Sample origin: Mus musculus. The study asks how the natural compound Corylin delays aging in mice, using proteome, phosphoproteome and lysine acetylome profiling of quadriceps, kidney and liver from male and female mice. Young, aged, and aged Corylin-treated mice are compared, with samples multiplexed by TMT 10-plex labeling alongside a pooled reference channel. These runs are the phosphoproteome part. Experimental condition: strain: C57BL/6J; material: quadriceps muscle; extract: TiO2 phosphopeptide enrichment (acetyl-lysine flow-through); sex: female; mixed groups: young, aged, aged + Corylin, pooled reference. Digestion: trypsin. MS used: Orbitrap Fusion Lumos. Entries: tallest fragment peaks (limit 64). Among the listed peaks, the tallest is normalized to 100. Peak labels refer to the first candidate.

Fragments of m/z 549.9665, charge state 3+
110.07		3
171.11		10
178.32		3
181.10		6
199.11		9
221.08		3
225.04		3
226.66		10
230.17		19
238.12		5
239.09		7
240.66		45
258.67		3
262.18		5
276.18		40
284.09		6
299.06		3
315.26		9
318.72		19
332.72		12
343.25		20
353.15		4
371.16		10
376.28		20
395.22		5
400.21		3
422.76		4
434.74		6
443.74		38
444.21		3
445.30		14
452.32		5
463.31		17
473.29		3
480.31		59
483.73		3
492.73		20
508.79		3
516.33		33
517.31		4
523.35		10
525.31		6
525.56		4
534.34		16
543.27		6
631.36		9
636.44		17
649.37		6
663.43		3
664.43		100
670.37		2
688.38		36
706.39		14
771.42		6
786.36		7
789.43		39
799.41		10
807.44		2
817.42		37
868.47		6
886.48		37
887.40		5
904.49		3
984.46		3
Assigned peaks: 376.28: y1 +K[TMT6plex]; 463.31: y2 +S; 534.34: y3 +A; 649.37: y4 +D; 706.39: y5 +G; 887.40: y6 +T[Phospho]; 444.21: y6^2+; 984.46: y7 +P; 492.73: y7^2+; 343.25: b1 +[TMT6plex]-I; 480.31: b2 +H; 240.66: b2^2+; 276.18: b3^2+ +A; 664.43: b4 +L; 332.72: b4^2+; 445.30: y2-H2O; 516.33: y3-H2O; 258.67: y3-H2O^2+; 631.36: y4-H2O; 688.38: y5-H2O; 789.43: y6-H3PO4; 395.22: y6-H3PO4^2+; 886.48: y7-H3PO4; 443.74: y7-H3PO4^2+; 483.73: y7-H2O^2+; 422.76: b6-H3PO4^2+; 508.79: b8-H3PO4^2+; 315.26: a1; 452.32: a2; 523.35: a3; 636.44: a4; 517.31: prec-H3PO4^3+; 110.07: H immonium; 230.17: intact tag
Candidate: [TMT6plex]-IHALPT[Phospho]GDASK[TMT6plex] (0.90); or [TMT6plex]-IHALPTGDAS[Phospho]K[TMT6plex] (0.10)
Theoretical neutral mass: 1646.8799 Da
Precursor error: -1.3 ppm
Matched intensity: 76%
Taxon: Mus musculus
Neutral mass: 1646.878 Da